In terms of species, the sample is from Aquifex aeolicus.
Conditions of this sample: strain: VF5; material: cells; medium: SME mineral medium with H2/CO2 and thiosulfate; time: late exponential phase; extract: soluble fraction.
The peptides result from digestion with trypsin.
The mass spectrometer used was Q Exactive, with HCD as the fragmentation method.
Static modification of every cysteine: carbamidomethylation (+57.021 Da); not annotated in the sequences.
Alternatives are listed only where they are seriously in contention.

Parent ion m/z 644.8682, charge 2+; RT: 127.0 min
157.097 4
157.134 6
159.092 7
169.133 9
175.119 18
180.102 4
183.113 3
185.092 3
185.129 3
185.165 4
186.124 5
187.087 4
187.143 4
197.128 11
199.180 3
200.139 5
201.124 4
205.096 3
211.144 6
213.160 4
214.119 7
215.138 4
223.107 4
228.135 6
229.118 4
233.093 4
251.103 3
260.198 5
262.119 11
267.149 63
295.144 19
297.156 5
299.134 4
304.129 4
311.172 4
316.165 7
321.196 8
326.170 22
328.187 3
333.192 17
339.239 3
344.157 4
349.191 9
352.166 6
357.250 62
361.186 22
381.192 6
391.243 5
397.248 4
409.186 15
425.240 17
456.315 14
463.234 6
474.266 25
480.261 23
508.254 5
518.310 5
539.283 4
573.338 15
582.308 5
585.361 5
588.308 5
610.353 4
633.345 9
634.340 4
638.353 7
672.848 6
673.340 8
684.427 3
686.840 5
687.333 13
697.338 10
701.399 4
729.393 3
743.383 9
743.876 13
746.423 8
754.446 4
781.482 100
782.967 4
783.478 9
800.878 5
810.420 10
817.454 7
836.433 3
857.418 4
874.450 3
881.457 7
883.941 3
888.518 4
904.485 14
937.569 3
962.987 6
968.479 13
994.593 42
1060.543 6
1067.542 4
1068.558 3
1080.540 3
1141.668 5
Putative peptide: FFGGVPVEVPLK [0.99]
Calculated monoisotopic mass: 1287.7227 Da
Error: -0.7 ppm
Explained intensity: 50%
Cleavages seen: 10 of 11
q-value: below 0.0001
From protein: Probable aspartate/prephenate aminotransferase (aspC, O67781)
Position in protein: 135-146
Neutral mass: 1287.722 Da
Order not fixed by the main ion series: L11-K12
Peaks accounted for:
781.482 → y7
267.149 → a2
357.250 → y3
994.593 → y10
480.261 → a5
326.170 → internal PVE
361.186 → internal FGGV
295.144 → b2
425.240 → internal VPVE
409.186 → b4
456.315 → y4
262.119 → internal FGG
214.119 → internal GGV
381.192 → a4
352.166 → b3
508.254 → b5
585.361 → y5
260.198 → y2
1141.668 → y11
391.243 → y7++
311.172 → internal GGVP
937.569 → y9
684.427 → y6
339.239 → y3-H2O
328.187 → internal VEV